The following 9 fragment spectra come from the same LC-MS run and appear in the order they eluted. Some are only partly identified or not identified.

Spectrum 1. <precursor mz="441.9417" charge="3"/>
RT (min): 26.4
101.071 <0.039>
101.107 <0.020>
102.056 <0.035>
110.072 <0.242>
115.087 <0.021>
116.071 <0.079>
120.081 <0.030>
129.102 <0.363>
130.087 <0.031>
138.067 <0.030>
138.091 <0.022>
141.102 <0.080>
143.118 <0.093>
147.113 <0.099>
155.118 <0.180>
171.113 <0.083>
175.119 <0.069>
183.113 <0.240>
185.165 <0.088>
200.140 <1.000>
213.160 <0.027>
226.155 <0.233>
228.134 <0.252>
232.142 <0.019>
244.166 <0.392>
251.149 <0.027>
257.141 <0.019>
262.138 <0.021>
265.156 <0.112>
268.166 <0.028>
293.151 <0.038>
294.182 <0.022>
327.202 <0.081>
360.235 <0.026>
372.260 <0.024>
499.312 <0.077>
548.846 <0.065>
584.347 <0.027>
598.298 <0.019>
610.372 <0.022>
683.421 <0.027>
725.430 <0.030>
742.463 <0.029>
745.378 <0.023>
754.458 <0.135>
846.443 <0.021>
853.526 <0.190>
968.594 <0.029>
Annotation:
147.113  y(1) +K
244.166  y(2) +P
372.260  y(3) +K
499.312  y(9)^2+
548.846  y(10)^2+ +V
228.134  b(2) +NL
327.202  b(3) +V
129.102  y(1)-H2O
130.087  y(1)-NH3
226.155  y(2)-H2O
200.140  a(2)
143.118  int VA-CO
171.113  int VA
185.165  int LV-CO
213.160  int LV
101.107  imm(K)
102.056  imm(E)
Hits: {"NLVAVLRGEKPK": "90%"}

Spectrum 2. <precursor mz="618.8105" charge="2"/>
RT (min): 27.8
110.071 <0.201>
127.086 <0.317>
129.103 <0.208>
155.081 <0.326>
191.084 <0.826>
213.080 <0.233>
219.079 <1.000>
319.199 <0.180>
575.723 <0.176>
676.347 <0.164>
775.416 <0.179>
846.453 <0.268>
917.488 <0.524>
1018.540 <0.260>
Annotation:
319.199  y(3) +ATK
676.347  y(6) +DEL
775.416  y(7) +V
846.453  y(8) +A
917.488  y(9) +A
1018.540  y(10) +T
219.079  b(2) +M(+15.99)A
129.103  y(1)-H2O
155.081  b(2)-CH4SO
191.084  a(2)
Hits: {"M(+15.99)ATAAVDELATK": "99%"}

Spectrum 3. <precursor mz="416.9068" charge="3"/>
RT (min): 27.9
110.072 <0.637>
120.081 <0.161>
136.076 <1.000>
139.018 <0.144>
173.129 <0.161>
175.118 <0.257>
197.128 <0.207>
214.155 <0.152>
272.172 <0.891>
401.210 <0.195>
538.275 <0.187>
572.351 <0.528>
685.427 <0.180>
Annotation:
175.118  y(1) +R
272.172  y(2) +P
401.210  y(3) +E
538.275  y(4) +H
214.155  a(2)
110.072  imm(H)
Hits: {"QLIAATIHEPR": "90%"}

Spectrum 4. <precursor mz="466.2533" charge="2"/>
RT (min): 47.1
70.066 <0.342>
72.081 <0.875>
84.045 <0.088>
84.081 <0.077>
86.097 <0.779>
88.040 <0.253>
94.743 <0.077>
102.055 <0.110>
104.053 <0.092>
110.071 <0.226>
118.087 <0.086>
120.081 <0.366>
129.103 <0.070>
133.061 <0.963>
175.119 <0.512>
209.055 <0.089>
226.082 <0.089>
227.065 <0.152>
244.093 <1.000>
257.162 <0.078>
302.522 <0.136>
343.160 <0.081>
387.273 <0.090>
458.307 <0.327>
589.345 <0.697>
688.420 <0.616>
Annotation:
175.119  y(1) +R
387.273  y(3) +LV
458.307  y(4) +A
589.345  y(5) +M
688.420  y(6) +V
244.093  b(2) +DQ
343.160  b(3) +V
257.162  y(2)-NH3
226.082  b(2)-H2O
227.065  b(2)-NH3
88.040  a(1)
72.081  imm(V)
84.045  imm(Q-NH3)
86.097  imm(L/I)
104.053  imm(M)
Hits: {"DQVMALVR": "99%"}

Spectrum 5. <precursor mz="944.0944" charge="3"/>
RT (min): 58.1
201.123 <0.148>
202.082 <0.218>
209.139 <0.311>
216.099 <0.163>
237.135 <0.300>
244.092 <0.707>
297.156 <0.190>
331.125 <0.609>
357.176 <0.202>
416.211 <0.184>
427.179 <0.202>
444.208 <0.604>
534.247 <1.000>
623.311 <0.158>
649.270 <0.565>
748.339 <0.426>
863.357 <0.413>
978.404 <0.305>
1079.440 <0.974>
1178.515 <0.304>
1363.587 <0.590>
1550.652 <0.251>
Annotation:
534.247  y(4)
649.270  y(5) +D
748.339  y(6) +V
1079.440  y(9) +TDD
1178.515  y(10) +V
1363.587  y(12) +GQ
201.123  b(2) +LS
444.208  b(4) +NE
297.156  b(3)-H2O
427.179  b(4)-NH3
416.211  a(4)
202.082  int SN
216.099  int NE-CO
244.092  int NE
331.125  int SNE
357.176  int NEL
Hits: {"LSNELTQTQEHWGQVTDDVDAC(+57.02)QR": "90%"}

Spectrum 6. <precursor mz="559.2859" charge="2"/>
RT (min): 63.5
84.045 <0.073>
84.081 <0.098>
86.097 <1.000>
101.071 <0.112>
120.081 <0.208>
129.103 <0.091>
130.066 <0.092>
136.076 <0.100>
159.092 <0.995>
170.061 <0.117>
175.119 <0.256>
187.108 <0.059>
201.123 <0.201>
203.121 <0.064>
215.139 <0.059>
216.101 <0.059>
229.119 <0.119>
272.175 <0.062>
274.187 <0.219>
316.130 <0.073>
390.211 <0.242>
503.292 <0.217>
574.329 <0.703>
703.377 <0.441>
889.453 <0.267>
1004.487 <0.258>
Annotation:
175.119  y(1) +R
390.211  y(3) +SQ
503.292  y(4) +L
574.329  y(5) +A
703.377  y(6) +E
889.453  y(7) +W
1004.487  y(8) +D
229.119  b(2) +LD
201.123  a(2)
316.130  int WE
84.045  imm(E-H2O)
86.097  imm(L/I)
101.071  imm(Q)
159.092  imm(W)
Hits: {"LDWEALSQR": "99%"}

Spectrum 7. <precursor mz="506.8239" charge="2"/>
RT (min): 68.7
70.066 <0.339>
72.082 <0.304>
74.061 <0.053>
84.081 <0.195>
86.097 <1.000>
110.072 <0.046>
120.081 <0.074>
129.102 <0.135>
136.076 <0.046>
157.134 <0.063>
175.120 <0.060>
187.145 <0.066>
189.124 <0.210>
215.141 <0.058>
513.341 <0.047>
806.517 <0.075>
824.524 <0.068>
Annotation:
189.124  y(2) +LG
513.341  b(5)
824.524  b(8) +PLT
806.517  b(8)-H2O
187.145  int LT-CO
215.141  int LT
70.066  imm(P)
74.061  imm(T)
84.081  imm(K-NH3)
86.097  imm(L/I)
Hits: {"KIALSPLTLG": "60%", "other": "40%"}

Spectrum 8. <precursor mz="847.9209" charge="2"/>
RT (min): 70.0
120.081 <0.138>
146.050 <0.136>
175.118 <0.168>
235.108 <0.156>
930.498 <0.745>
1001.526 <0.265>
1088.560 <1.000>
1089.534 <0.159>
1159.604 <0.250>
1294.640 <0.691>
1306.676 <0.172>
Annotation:
175.118  y(1) +R
930.498  y(9)
1001.526  y(10) +A
1088.560  y(11) +S
1159.604  y(12) +A
1306.676  y(13) +F
235.108  int SF
120.081  imm(F)
Hits: {"SDVSFASAGATLEQVGR": "90%"}

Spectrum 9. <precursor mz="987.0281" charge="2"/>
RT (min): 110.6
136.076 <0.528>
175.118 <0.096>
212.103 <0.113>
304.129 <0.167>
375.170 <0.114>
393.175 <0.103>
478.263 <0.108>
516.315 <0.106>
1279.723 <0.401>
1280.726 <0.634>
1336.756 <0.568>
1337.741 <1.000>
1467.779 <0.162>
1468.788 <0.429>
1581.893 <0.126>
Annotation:
175.118  y(1) +R
516.315  y(4) +EVL
1279.723  y(11)
1336.756  y(12) +G
1467.779  y(13) +M
393.175  b(4)
304.129  b(3)-H2O
375.170  b(4)-H2O
136.076  imm(Y)
Hits: {"YGTALMGPPVIELDEVLR": "90%"}

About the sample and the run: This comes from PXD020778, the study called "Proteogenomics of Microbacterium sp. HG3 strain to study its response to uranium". Species sampled: Microbacterium sp. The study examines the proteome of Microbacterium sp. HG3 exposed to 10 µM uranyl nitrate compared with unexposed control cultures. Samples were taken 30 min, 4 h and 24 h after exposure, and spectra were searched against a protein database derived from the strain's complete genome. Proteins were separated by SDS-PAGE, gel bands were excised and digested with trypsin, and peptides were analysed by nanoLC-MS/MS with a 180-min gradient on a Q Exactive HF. The sample: strain: HG3. enzyme=trypsin. The experiment used Q Exactive HF as its mass spectrometer.